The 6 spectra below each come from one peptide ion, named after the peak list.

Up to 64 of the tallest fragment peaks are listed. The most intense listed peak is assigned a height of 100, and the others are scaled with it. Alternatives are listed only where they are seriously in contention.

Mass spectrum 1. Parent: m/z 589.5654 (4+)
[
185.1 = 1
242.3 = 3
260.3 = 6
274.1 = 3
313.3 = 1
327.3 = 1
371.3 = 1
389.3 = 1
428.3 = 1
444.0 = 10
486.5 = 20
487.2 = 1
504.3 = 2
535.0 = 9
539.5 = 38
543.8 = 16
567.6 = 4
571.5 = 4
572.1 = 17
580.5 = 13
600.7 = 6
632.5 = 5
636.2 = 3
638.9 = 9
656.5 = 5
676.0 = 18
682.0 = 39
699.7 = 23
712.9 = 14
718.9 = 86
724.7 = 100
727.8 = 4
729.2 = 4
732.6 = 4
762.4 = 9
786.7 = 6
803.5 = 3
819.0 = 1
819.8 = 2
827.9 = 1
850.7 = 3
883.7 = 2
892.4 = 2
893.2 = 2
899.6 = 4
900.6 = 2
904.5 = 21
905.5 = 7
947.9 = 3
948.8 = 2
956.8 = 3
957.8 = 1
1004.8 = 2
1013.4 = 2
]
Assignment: ALQEDVKDGEKPVNLSKDEIK
Confidence in the match: 99%
Competing matches: none
Share of listed intensity explained: 57%
Peak assignments:
mz,ion
242.3,y2-H2O
260.3,y2
486.5,y13+++ or y4-H2O
539.5,b5-H2O
567.6,y15+++
572.1,y10++
632.5,y5
636.2,y11++
638.9,y17+++
656.5,b6
676.0,y18-H2O+++
682.0,y18+++
699.7,b19+++
724.7,y19+++
729.2,y13++
762.4,b14++ or y20+++
786.7,y14++
850.7,y15++
899.6,b8
900.6,b8 M+1

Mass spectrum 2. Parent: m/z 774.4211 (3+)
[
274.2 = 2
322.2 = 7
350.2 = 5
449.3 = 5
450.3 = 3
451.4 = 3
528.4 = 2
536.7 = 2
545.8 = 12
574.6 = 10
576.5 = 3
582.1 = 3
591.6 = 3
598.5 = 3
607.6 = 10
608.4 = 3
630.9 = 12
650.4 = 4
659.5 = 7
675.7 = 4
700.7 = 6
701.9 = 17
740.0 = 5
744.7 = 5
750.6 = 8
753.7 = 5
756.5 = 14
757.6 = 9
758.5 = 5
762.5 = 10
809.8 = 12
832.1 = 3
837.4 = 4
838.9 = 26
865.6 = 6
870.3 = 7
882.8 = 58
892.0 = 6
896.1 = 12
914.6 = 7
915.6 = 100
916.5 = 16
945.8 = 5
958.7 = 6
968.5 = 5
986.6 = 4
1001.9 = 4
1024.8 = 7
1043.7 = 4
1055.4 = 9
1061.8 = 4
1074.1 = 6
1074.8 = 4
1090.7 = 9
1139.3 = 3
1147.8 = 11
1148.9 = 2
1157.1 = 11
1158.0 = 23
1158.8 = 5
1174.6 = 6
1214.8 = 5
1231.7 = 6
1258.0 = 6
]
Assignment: LAFISNSTGGILGPQDSYLLVR
Confidence in the match: 90%
Competing matches: none
Share of listed intensity explained: 24%
Peak assignments:
mz,ion
274.2,y2
545.8,y9++
574.6,y10++
607.6,b13-H2O++
630.9,y11++
744.7,y14++
750.6,y6
838.9,y16++
865.6,y7
1024.8,b20++
1043.7,b11-H2O
1061.8,b11
1090.7,y9
1147.8,y10
1148.9,y10 M+1
1174.6,b12
1231.7,b13

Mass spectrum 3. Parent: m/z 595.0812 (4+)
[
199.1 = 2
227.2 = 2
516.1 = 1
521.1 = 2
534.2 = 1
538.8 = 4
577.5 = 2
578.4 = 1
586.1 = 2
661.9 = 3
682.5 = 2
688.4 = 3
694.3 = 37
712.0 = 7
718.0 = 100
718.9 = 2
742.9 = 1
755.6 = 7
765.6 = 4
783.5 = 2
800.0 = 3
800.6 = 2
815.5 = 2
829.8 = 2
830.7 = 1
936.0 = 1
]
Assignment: LLAPILVHTAEEVWSHTPHVK
Confidence in the match: 90%
Competing matches: none
Share of listed intensity explained: 77%
Peak assignments:
mz,ion
199.1,a2
227.2,b2
661.9,y17+++
694.3,y18+++ or b13++
718.0,y19+++
755.6,y20+++

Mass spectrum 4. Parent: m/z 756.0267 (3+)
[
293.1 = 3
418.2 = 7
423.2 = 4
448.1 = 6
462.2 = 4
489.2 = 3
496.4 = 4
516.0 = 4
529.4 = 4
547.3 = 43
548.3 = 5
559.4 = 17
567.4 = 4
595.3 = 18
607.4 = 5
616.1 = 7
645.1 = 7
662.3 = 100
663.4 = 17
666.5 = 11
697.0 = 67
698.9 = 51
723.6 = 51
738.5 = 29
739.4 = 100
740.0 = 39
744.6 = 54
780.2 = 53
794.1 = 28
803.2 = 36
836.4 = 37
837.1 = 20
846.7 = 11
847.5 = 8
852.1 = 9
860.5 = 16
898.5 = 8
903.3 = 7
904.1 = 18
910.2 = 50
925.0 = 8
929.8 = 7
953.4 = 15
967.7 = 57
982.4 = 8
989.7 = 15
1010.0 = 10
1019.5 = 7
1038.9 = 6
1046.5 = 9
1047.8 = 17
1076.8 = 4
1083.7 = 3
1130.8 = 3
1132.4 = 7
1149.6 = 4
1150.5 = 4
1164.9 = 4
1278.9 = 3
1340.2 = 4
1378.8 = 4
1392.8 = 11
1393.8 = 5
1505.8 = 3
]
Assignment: GDC(cam)DFLLNTLKDIVDENER
Confidence in the match: 99%
Competing matches: none
Share of listed intensity explained: 69%
Peak assignments:
mz,ion
418.2,y3
448.1,b4
529.4,y4-H2O
547.3,y4
548.3,y4 M+1
559.4,y9++
595.3,b5
616.1,y10++
662.3,y5
663.4,y5 M+1
666.5,y11++
697.0,b12++
698.9,y17+++
723.6,y12++
744.6,b13-H2O++
780.2,y13++
794.1,b14-H2O++
803.2,b14++
836.4,y14++
860.5,b15++
910.2,y15++
925.0,b16++
967.7,y16++
989.7,y8
1019.5,b9-NH3
1046.5,b18++
1047.8,y17++
1149.6,b10
1150.5,b10 M+1
1392.8,b12
1393.8,b12 M+1
1505.8,b13

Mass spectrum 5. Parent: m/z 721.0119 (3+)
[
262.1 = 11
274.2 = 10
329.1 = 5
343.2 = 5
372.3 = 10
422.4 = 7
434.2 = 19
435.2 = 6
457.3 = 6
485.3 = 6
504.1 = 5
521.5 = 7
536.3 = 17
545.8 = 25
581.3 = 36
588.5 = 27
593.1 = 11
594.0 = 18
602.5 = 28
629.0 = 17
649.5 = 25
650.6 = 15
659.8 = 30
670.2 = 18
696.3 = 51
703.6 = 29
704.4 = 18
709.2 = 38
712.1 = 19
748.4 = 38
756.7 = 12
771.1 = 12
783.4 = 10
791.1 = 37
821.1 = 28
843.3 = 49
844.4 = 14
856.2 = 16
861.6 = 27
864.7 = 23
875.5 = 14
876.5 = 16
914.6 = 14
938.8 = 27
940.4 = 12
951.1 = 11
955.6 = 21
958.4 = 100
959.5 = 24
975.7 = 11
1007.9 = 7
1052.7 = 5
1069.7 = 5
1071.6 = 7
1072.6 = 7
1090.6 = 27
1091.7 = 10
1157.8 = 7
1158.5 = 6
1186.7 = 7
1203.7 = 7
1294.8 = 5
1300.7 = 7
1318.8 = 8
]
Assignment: KYGSNVVLNDIDFDFGDSR
Confidence in the match: 99%
Competing matches: none
Share of listed intensity explained: 58%
Peak assignments:
mz,ion
262.1,y2
274.2,b2-H2O
434.2,y4
435.2,y4 M+1
536.3,y9++
545.8,b10++
581.3,y5
594.0,y10++
602.5,b11++
649.5,b6
659.8,b12++
696.3,y6
748.4,b7
756.7,y13++
791.1,b14++
843.3,y7
861.6,b8
864.7,b15++
940.4,y8-H2O
958.4,y8
959.5,y8 M+1
975.7,b9
1071.6,y9
1090.6,b10
1091.7,b10 M+1
1203.7,b11
1318.8,b12

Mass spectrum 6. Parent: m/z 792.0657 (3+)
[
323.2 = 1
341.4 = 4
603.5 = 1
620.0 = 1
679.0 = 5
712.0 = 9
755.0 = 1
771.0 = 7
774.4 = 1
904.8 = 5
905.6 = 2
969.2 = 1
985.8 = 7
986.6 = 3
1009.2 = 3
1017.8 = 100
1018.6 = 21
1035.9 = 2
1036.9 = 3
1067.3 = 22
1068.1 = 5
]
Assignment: LKVPEPVNQNIYEM(ox)NREER
Confidence in the match: 85%
Competing matches: anything else, probability 15%
Share of listed intensity explained: 71%
Peak assignments:
mz,ion
341.4,b3
679.0,y16+++
712.0,y17+++
904.8,y14++
1017.8,y16++
1067.3,y17++

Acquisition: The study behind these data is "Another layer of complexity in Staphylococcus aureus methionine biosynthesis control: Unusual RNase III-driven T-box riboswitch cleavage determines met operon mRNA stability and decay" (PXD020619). Species: Staphylococcus aureus subsp. aureus str. Newman. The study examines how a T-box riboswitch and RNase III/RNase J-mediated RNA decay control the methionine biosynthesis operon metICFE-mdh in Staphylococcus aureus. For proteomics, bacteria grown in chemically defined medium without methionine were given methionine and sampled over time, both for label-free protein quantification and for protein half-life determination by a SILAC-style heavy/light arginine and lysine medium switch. Digestion of the proteins employed trypsin. Fragment tolerance: 0.5 m/z.